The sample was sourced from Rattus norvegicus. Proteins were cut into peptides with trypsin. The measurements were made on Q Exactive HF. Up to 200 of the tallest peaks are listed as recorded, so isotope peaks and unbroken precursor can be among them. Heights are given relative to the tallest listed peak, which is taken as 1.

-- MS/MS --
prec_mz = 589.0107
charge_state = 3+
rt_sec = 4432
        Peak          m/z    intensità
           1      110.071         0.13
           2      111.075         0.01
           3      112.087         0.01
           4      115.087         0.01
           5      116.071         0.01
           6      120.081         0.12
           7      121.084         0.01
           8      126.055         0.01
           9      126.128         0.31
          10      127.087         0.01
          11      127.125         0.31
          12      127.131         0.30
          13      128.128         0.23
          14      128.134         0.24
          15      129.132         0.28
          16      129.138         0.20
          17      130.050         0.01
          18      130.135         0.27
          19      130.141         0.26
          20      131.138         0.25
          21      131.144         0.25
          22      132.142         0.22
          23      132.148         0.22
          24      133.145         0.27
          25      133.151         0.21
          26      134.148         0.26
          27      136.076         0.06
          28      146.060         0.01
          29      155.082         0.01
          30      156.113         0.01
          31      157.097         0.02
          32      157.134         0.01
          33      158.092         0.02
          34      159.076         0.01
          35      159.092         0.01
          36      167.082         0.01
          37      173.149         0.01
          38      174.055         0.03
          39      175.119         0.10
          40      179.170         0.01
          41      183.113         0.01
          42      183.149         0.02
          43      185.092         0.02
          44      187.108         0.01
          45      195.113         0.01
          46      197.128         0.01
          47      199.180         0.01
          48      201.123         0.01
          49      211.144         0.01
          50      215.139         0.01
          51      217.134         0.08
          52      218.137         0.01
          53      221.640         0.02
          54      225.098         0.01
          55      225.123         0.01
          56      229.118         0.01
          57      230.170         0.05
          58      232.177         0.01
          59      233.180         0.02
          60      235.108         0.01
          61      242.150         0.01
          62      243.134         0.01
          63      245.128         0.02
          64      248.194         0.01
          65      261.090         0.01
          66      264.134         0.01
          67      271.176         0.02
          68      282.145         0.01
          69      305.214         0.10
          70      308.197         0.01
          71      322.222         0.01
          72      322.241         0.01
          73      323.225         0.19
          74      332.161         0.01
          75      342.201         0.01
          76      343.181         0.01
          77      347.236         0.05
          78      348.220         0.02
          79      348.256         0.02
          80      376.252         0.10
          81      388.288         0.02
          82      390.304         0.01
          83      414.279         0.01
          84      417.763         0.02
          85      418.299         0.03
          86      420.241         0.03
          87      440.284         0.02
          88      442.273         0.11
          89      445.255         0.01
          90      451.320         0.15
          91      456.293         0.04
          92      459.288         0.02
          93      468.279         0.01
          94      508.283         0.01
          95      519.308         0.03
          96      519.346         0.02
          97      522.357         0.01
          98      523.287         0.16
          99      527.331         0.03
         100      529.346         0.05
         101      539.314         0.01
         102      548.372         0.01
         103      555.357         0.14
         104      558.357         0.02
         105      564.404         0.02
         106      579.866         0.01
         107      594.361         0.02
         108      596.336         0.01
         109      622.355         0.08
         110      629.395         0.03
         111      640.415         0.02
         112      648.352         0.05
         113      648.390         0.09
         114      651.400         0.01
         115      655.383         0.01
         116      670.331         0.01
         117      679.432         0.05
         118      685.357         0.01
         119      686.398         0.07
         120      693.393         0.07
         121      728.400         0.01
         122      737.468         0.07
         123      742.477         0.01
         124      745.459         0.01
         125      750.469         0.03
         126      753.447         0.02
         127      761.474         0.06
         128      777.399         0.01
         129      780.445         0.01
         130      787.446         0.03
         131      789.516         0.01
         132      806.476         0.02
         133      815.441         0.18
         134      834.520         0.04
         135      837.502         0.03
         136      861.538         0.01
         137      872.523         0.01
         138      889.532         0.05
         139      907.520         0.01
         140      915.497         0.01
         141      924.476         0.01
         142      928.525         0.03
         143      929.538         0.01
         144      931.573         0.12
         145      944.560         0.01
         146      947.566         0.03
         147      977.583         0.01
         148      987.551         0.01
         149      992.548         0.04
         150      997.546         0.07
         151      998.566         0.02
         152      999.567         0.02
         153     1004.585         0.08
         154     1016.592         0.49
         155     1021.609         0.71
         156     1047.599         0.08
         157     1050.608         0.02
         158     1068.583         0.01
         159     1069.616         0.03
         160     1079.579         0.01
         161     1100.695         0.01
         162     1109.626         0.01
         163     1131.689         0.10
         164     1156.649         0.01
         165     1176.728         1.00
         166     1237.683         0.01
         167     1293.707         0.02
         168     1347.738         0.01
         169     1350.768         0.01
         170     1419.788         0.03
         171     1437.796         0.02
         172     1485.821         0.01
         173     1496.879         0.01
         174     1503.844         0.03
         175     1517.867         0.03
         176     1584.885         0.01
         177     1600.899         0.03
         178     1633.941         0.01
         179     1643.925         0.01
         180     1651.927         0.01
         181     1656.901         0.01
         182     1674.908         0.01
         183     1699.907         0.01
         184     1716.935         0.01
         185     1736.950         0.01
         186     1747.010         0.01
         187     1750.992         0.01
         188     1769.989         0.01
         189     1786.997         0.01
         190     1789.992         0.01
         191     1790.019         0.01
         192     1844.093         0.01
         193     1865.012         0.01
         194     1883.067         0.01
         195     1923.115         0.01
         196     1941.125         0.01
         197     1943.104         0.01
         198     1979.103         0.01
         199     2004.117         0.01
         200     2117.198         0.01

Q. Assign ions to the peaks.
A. 110.071 [imm H], 111.075 [imm H M+1], 126.128 [reporter ion], 127.125 [reporter ion], 127.131 [reporter ion], 128.128 [reporter ion], 128.134 [reporter ion], 129.132 [reporter ion], 129.138 [reporter ion], 130.135 [reporter ion], 130.141 [reporter ion], 131.138 [reporter ion], 131.144 [reporter ion], 132.142 [reporter ion], 132.148 [reporter ion], 133.145 [reporter ion], 133.151 [reporter ion], 134.148 [reporter ion], 221.640 [b1²⁺], 305.214 [cleaved tag], 414.279 [a1], 442.273 [b1], 451.320 [y1], 508.283 [b6²⁺], 555.357 [b2], 679.432 [y3], 686.398 [b3], 750.469 [y4], 787.446 [a4], 815.441 [b4], 837.502 [y5], 928.525 [b5], 997.546 [b6-H2O], 1068.583 [b7-H2O]

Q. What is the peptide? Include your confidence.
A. (tmtpro)-HLMELSALDK(tmtpro)
Conf.: very strong

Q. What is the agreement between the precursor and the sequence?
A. The m/z calculates to 589.0106, so the error is +0.1 ppm.

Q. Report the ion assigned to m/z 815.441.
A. m/z 815.441 corresponds to b4, i.e. the first 4 residues (HLME), charge 1+.